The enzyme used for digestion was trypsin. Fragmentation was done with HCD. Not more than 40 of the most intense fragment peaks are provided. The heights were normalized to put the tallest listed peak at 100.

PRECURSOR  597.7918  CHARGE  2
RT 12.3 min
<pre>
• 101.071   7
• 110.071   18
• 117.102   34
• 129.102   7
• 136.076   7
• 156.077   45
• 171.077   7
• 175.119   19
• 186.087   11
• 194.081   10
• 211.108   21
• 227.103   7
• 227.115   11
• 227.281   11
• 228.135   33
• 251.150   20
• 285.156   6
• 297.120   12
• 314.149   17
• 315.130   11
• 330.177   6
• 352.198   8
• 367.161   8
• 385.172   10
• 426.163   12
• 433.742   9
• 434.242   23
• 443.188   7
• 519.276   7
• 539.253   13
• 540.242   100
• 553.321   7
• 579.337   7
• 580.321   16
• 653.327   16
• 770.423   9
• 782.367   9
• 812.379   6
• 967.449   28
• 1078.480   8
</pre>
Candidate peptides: {"VQGQELPESAH": "confident"}
Modifications: none
Elemental formula: C50H79N15O19
Explained intensity: 63%
Neutral mass: 1193.569 Da
Specificity: one end was not made by the enzyme
Fragment ions: y1 = 156.077 | y2 = 227.115 | y3 = 314.149 | y4 = 443.188 | y5 = 540.242 | y6 = 653.327 | y7 = 782.367 | y9 = 967.449 | b2 = 228.135 | b3 = 285.156 | y10-17 = 1078.480 | y10-18^2+ = 539.253 | b2-17 = 211.108 | int. QG = 186.087 | int. PE = 227.103 | int. GQE-18 = 297.120 | int. GQE = 315.130 | int. PESA = 385.172 | imm Q = 101.071 | imm H = 110.071